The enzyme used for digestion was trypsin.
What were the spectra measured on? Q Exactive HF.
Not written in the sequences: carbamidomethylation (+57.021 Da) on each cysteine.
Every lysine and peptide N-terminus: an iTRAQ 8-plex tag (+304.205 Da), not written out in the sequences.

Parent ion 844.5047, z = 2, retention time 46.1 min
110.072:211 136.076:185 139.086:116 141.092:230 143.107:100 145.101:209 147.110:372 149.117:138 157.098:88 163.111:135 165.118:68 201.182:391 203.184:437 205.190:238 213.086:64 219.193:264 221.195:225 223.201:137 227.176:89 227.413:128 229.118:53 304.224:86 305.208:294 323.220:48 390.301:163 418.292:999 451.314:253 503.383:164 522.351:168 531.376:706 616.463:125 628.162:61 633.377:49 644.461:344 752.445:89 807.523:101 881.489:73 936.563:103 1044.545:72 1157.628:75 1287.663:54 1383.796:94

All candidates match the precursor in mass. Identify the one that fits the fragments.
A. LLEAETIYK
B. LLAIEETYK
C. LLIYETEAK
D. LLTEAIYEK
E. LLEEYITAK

The answer is C. A count of matched b and y ions gives 4 for A, 4 for B, 11 for C, 4 for D and 5 for E.

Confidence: 0.99
Ion assignments: b1 418.292, b2 531.376, b3 644.461, intact tag 305.208, y1 451.314, immonium Y 136.076, y2 522.351, a2 503.383, a1 390.301, a3 616.463, b5 936.563, b4 807.523, internal LI 227.176, y4 752.445, y7 1157.628, y5 881.489, y6 1044.545, y3-H2O 633.377